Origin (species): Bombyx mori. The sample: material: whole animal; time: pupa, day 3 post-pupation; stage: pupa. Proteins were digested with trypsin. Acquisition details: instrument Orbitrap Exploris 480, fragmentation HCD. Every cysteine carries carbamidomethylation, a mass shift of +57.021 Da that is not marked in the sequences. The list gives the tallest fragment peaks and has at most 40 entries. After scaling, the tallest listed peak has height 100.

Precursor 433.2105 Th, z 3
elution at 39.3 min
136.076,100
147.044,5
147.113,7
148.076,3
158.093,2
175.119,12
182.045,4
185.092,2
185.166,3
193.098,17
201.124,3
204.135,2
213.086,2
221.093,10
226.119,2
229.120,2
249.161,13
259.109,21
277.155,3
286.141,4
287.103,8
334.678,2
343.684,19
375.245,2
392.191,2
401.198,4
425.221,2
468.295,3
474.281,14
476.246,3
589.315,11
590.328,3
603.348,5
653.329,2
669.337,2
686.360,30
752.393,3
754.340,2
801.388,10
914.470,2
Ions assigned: 175.119 y1, 474.281 y4, 686.360 y6, 343.684 y6++, 801.388 y7, 401.198 y7++, 914.470 y8, 221.093 b2, 158.093 y1-NH3, 669.337 y6-NH3, 334.678 y6-H2O++, 392.191 y7-H2O++, 193.098 a2, 185.092 internal-DP-CO, 201.124 internal-ID-CO, 213.086 internal-DP, 229.120 internal-ID, 249.161 internal-YI-CO, 277.155 internal-YI, 136.076 immonium Y
Suggested sequence: YGYIDPDGNKR
Confidence in the match: almost certain, 99%
Calculated mass: 1296.6099 Da | Precursor mass error: -0.1 ppm | From protein: Putative cuticle protein (BmorCPH28, C0H6I4) | Taxon: Bombyx mori | Measured neutral mass: 1296.610 Da